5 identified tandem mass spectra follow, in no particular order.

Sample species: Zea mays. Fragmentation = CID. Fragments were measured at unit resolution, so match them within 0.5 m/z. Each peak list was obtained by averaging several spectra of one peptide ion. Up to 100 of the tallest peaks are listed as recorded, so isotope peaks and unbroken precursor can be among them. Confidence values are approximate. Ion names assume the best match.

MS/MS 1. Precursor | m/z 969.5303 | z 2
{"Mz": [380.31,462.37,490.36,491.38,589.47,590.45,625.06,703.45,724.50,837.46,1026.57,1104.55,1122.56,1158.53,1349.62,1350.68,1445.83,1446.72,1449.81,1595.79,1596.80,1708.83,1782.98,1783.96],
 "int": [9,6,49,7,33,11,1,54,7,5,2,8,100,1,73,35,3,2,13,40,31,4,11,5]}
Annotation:
724.50,y(6)
837.46,y(7) +L
1122.56,y(10) +PST
1349.62,y(13) +GGL
1595.79,y(15) +FV
490.36,b(2) +(tmt)-IF
589.47,b(3) +V
703.45,b(5) +GG
1104.55,y(10)-H2O
462.37,a(2)
491.38,b(2) isotope
590.45,b(3) isotope
1350.68,y(13) isotope
1596.80,y(15) isotope
Shortlist: {"(tmt)-IFVGGLPSTLTEDGFR": 0.90}
Modifications: a TMT 6/10/11-plex tag on the N-terminus
Bonds covered: 7 of 15

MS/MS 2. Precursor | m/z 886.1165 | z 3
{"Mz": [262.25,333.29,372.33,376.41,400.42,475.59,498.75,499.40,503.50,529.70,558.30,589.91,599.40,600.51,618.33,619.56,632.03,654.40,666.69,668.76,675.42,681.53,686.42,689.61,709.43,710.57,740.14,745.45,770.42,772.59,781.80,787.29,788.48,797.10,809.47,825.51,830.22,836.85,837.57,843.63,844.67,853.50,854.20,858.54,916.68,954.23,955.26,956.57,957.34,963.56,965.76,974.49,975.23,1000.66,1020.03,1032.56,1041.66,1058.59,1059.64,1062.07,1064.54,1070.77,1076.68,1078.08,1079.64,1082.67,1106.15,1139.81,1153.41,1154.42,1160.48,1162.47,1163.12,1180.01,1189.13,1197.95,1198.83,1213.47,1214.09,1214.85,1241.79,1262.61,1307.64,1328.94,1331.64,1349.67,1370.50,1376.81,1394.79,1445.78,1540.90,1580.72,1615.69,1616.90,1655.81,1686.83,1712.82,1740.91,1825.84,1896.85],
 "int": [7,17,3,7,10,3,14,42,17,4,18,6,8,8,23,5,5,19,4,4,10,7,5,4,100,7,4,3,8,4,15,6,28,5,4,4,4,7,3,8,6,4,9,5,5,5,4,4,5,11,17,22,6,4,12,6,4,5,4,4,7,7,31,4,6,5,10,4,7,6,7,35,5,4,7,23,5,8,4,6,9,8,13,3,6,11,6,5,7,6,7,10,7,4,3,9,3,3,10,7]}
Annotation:
262.25,y(2) +SR
333.29,y(3) +A
503.50,y(5) +GL
618.33,y(6) +D
788.48,y(8) +GL
916.68,y(9) +Q
1076.68,y(10) +C(cam)
1262.61,y(11) +W
632.03,y(11)²⁺
1349.67,y(12) +S
675.42,y(12)²⁺
740.14,y(13)²⁺ +E
797.10,y(14)²⁺ +N
854.20,y(15)²⁺ +N
974.49,y(18)²⁺ +PGS
1079.64,y(20)²⁺ +PL
400.42,b(2) +(tmt)-GL
499.40,b(3) +V
709.43,b(5) +PL
1064.54,b(9)
1307.64,b(11) +NE
654.40,b(11)²⁺
1394.79,b(12) +S
1580.72,b(13) +W
1740.91,b(14) +C(cam)
963.56,b(16)²⁺ +QG
1020.03,b(17)²⁺ +L
1106.15,b(19)²⁺ +DG
1162.47,b(20)²⁺ +L
1197.95,b(21)²⁺ +A
1241.79,b(22)²⁺ +S
770.42,y(8)-H2O
1058.59,y(10)-H2O
965.76,y(18)-H2O²⁺
1376.81,b(12)-H2O
372.33,a(2)
710.57,b(5) isotope
1059.64,y(10)-H2O isotope
Shortlist: {"(tmt)-GLVPLPGSNNESWC(cam)QGLDGLASR": 0.99}
Modifications: a TMT 6/10/11-plex tag on the N-terminus and carbamidomethylation on C14
Bonds covered: 18 of 22

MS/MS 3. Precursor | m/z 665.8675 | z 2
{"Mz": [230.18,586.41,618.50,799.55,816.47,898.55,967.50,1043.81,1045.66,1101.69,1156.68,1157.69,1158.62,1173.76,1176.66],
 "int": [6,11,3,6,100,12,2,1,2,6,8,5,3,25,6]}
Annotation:
816.47,y(9)
586.41,b(4)
898.55,b(7) +QIA
1156.68,b(11)
967.50,b(8)-H2O
1157.69,b(11) isotope
Shortlist: {"(tmt)-GIDAQIASGGGR": 0.90}
Modifications: a TMT 6/10/11-plex tag on the N-terminus
Bonds covered: 4 of 11

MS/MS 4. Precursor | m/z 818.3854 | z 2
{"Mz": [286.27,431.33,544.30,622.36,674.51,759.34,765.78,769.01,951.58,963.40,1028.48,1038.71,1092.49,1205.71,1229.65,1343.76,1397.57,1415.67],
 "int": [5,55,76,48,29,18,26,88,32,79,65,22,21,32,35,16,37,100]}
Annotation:
963.40,y(7)
1092.49,y(8) +E
1205.71,y(9) +L
431.33,b(2) +(tmt)-NS
544.30,b(3) +L
Shortlist: {"(tmt)-NSLENYSYNM(ox)R": 0.90}
Modifications: a TMT 6/10/11-plex tag on the N-terminus and oxidation on M10
Bonds covered: 3 of 10

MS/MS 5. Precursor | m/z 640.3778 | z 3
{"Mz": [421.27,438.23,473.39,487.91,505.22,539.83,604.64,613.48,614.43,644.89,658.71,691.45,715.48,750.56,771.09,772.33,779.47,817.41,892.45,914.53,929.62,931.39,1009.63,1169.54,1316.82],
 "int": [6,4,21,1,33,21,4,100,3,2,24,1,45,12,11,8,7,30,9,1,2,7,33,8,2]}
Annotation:
750.56,y(4)
1009.63,y(6) +VC(cam)
613.48,b(4)
1316.82,b(10)
658.71,b(10)²⁺
715.48,b(11)²⁺ +L
473.39,y(2)-NH3
644.89,y(9)-H2O²⁺
779.47,b(6)-H2O
505.22,y(6)²⁺ or b(8)²⁺
614.43,b(4) isotope
Shortlist: {"(tmt)-QVGVPSLVC(cam)FLNK(tmt)": 0.90}
Modifications: a TMT 6/10/11-plex tag on the N-terminus, carbamidomethylation on C9 and a TMT 6/10/11-plex tag on K13
Bonds covered: 5 of 12